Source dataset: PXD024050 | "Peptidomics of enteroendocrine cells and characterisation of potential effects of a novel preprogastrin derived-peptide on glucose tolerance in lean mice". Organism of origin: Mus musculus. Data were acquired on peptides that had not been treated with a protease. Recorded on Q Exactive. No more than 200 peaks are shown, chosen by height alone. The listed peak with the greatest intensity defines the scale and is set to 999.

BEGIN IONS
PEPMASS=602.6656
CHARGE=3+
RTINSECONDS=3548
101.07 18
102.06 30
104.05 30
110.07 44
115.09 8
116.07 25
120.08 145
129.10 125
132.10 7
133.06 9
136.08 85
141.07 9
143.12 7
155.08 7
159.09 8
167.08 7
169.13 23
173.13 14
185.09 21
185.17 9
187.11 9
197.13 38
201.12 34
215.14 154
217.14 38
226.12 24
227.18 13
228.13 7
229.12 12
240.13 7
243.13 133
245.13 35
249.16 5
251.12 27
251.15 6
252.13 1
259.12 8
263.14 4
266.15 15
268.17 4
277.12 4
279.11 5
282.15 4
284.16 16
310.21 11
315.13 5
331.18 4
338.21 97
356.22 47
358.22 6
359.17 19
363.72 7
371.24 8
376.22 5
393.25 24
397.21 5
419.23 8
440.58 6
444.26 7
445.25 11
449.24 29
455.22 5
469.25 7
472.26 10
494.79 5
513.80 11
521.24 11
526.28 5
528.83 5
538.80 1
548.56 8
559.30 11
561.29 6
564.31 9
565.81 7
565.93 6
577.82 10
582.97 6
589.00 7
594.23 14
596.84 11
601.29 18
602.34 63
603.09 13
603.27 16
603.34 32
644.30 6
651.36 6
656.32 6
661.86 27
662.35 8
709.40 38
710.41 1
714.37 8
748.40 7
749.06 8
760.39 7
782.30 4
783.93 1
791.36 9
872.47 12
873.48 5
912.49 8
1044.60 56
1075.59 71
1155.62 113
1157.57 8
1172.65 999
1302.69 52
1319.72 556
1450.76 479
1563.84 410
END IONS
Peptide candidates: {"ELLMFPSVYPGLRRQ": "90%"}
Bond coverage: 8 of 14
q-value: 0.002
Organism: Mus musculus
Neutral mass: 1804.975 Da
Residues the ladder does not order: E1-L2, P10-Q15
Interpreted peaks:
immonium Q 101.07
a1 102.06
immonium M 104.05
immonium F 120.08
immonium Y 136.08
int. PG 155.08
int. PS-H2O 167.08
int. PS 185.09
int. SV 187.11
a2 215.14
int. LM-CO 217.14
int. LL 227.18
b2 243.13
int. LM 245.13
int. MF-CO 251.12
int. MF-CO M+1 252.13
int. PSV-H2O 266.15
int. PGL 268.17
int. MF 279.11
int. PSV 284.16
b3-H2O 338.21
b3 356.22
int. LLM 358.22
y6(2+) 363.72
y7(2+) 445.25
b4-H2O 469.25
y8(2+) 494.79
y10-H2O(2+) 577.82
y11-H2O(2+) 651.36
y6-NH3 709.40
y6-NH3 M+1 710.41
y7-NH3 872.47
y7-NH3 M+1 873.48
y9 1075.59
y10-NH3 1155.62
y10 1172.65
y11-NH3 1302.69
y11 1319.72
y12 1450.76
y13 1563.84